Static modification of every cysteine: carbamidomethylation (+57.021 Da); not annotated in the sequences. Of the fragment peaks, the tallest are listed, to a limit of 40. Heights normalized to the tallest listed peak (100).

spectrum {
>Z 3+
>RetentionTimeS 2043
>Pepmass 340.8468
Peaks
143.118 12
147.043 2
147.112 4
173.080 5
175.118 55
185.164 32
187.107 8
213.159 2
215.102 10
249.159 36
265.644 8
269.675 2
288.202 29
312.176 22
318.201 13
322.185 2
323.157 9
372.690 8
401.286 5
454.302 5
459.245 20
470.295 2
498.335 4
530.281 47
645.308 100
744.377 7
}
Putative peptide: YLVDAFHR (almost certain)
Molecular formula: C48H69N13O12 | Monoisotopic mass: 1019.5189 Da | Precursor error: -0.3 ppm | Bond coverage: 6 of 7 | Observed mass: 1019.519 Da | Order taken from the database: Y1-L2
Annotation: 175.12 y1 +R, 312.18 y2 +H, 459.25 y3 +F, 530.28 y4 +A, 265.64 y4^2, 645.31 y5 +D, 323.16 y5^2, 744.38 y6 +V, 372.69 y6^2, 249.16 a2, 185.16 LV-CO internal, 187.11 VD-CO internal, 213.16 LV internal, 215.10 VD internal

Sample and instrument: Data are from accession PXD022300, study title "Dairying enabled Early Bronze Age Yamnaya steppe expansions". Sample conditions: organism: Homo sapiens; material: dental calculus (ancient). Protein cleavage by trypsin. MS used: Q Exactive HF.